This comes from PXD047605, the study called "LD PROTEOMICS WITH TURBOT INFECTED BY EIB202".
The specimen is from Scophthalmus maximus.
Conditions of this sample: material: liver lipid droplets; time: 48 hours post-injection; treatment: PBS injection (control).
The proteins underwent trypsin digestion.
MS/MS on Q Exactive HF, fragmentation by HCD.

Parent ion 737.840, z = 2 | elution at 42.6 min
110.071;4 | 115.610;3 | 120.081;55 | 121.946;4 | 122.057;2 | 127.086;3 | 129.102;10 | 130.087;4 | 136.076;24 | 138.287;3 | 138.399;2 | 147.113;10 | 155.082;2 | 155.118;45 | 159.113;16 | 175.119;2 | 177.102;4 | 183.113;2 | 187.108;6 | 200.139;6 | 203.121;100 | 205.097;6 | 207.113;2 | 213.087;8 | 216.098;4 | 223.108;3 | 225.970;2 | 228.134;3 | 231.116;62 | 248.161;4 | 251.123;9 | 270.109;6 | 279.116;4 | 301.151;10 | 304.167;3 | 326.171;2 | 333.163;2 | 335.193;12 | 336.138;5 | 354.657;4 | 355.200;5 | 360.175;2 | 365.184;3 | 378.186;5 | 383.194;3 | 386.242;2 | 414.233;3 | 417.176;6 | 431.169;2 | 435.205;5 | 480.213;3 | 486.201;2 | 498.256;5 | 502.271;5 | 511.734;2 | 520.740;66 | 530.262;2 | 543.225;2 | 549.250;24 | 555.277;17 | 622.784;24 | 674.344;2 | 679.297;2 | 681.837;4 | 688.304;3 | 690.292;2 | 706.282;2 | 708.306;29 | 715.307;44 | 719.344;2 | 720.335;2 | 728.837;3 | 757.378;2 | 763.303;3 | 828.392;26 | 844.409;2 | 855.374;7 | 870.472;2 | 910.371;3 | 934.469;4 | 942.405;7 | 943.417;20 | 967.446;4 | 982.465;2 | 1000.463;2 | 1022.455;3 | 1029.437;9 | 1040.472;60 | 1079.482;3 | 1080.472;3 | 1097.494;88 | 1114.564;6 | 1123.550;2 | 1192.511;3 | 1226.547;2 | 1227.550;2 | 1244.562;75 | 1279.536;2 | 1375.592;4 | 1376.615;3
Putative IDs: {"VMFGPDIC(cam)GYSTK": "99%"}
PTMs: carbamidomethylation on C8
Molecular formula: C65H99N15O20S2
Monoisotopic mass: 1473.6632 Da
Explained intensity: 76%
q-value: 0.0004
Precursor neutral mass: 1473.665 Da
Interpreted peaks: 120.081 (imm F) | 127.086 (internal-GP-CO) | 129.102 (y1-H2O) | 130.087 (y1-NH3) | 136.076 (imm Y) | 147.113 (y1) | 155.082 (internal-GP) | 177.102 (internal-FG-CO) | 203.121 (a2) | 205.097 (internal-FG) | 213.087 (internal-PD) | 231.116 (b2) | 248.161 (y2) | 251.123 (internal-MF-CO) | 270.109 (internal-GPD) | 279.116 (internal-MF) | 326.171 (internal-PDI) | 335.193 (y3) | 336.138 (internal-MFG) | 360.175 (b3-H2O) | 378.186 (b3) | 383.194 (internal-GPDI) | 417.176 (internal-FGPD) | 435.205 (b4) | 486.201 (internal-PDIC(cam)) | 498.256 (y4) | 511.734 (y9-H2O++) | 520.740 (y9++) | 543.225 (internal-PDIC(cam)G) | 549.250 (y10++) | 555.277 (y5) | 622.784 (y11++) | 679.297 (y12-H2O++) | 688.304 (y12++) | 706.282 (internal-PDIC(cam)GY) | 715.307 (y6) | 728.837 (parent-H2O++) | 828.392 (y7) | 943.417 (y8) | 1022.455 (y9-H2O) | 1040.472 (y9) | 1079.482 (y10-H2O) | 1080.472 (y10-NH3) | 1097.494 (y10) | 1226.547 (y11-H2O) | 1227.550 (y11-H2O isotope) | 1244.562 (y11) | 1375.592 (y12)